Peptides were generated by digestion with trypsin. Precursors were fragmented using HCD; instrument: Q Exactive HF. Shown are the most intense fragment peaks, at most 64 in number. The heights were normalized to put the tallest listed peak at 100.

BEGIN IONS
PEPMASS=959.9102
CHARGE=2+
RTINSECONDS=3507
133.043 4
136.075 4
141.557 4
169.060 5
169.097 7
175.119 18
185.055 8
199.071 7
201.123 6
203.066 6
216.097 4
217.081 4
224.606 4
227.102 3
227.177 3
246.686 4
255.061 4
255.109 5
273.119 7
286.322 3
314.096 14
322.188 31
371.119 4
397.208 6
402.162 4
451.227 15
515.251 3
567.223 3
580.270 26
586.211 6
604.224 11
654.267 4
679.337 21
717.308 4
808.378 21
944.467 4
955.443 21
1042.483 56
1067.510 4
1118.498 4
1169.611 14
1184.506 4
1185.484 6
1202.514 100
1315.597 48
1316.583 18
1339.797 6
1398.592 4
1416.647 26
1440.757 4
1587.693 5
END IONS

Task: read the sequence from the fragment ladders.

Charge 2+ and m/z 959.9102 put the neutral mass of the precursor at 1917.806 Da.

y ladder, read from the C-terminal end, beginning with water plus a proton (19.018):
y1 175.119: +156.101 = R
y2 322.188: +147.069 = F
y3 451.227: +129.039 = E
y4 580.270: +129.043 = E
y5 679.337: +99.067 = V
y6 808.378: +129.041 = E
y7 955.443: +147.065 = F
y8 1042.483: +87.040 = S
y9 1202.514: +160.031 = C(+57.02)
y10 1315.597: +113.083 = L/I
y11 1416.647: +101.050 = T
y13 1587.693: +171.046 = tentatively G + N, order unknown
Delta mass, final y ion to intact peptide (MH+): 331.12 = residues not identified by this step

The b ions, taken from the N-terminus, build up from a proton (1.007):
b2 203.066: +202.059 = tentatively A + M, or D + S, order unknown
b ion 604.224: +401.158 = residues not identified by this step
b ion 717.308: +113.084 = L/I

b 203.066 plus y 1587.693 differs from the neutral mass plus two protons by 129.06 = E

What the steps support is [gap 202.059]E[gap 171.046]TLC(+57.02)SFEVEEFR; they leave the rest open. Leu and Ile weigh the same, so both are written L.

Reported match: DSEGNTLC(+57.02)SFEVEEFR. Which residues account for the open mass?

- DS: calculated 202.059, observed 202.059
- GN: calculated 171.064, observed 171.046
Calculated mass 1917.805 Da; observed 1917.806 Da.

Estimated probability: 0.99
Peaks accounted for:
y1	175.119
y2	322.188
y3	451.227
y4	580.270
y5	679.337
y6	808.378
y7	955.443
y8	1042.483
y9	1202.514
y10	1315.597
y11	1416.647
y13	1587.693
b2	203.066
b6	604.224
b7	717.308
y9-H2O	1184.506
y9-NH3	1185.484
b2-H2O	185.055
b3-H2O	314.096
b4-H2O	371.119
b6-H2O	586.211
int(SE-H2O)	199.071
int(NT)	216.097
int(SE)	217.081
int(GNT-H2O)	255.109
int(GNT)	273.119
int(EGNT)	402.162
Imm-C(cam)	133.043